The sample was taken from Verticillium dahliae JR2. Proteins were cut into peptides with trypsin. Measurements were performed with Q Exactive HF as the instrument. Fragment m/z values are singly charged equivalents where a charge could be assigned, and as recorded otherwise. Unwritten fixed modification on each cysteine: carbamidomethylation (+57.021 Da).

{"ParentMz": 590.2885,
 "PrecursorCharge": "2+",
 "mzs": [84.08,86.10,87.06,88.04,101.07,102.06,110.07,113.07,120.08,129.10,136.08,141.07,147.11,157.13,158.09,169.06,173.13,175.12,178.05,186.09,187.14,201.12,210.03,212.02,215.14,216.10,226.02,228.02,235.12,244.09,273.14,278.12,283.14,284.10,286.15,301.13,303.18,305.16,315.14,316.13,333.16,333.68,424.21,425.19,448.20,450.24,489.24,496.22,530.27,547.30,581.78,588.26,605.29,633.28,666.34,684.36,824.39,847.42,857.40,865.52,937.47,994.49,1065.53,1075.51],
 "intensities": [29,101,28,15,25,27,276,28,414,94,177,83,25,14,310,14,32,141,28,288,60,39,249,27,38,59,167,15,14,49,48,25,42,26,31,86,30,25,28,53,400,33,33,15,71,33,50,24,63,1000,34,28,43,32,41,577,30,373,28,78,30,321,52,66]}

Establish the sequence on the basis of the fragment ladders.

The neutral mass calculated from the precursor m/z 590.2885 and charge 2+ is 1178.562 Da.

Stepping through the y ions from the C-terminus, beginning from water plus a proton (19.018):
y1 175.12: +156.10 = R
y2 303.18: +128.06 = Q
y3 450.24: +147.06 = F
y4 547.30: +97.06 = P
y5 684.36: +137.06 = H
y6 847.42: +163.06 = Y
y7 994.49: +147.07 = F
y8 1065.53: +71.04 = A
Whole peptide (MH+) minus the last y ion: 114.04 = N

b series read N-terminus first; origin at a proton (1.007):
b2 186.09: +185.08 = possibly A + N, or G + Q
b3 333.16: +147.07 = F
b4 496.22: +163.06 = Y
b5 633.28: +137.06 = H

The peptide assignment is NAFYHPFQR, for which the calculated mass is 1178.562 Da.

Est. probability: 99%
Ions assigned: 87.06: a1; 101.07: imm. Q; 110.07: imm. H; 120.08: imm. F; 136.08: imm. Y; 158.09: a2; 169.06: b2-NH3; 175.12: y1; 186.09: b2; 235.12: int. HP; 273.14: int. YH-CO; 286.15: y2-NH3; 301.13: int. YH; 303.18: y2; 305.16: a3; 315.14: b3-H2O; 316.13: b3-NH3; 333.16: b3; 424.21: y6(2+); 448.20: int. FYH; 450.24: y3; 489.24: y7-NH3(2+); 496.22: b4; 530.27: y4-NH3; 547.30: y4; 581.78: p-NH3(2+); 605.29: a5; 633.28: b5; 684.36: y5; 847.42: y6; 994.49: y7; 1065.53: y8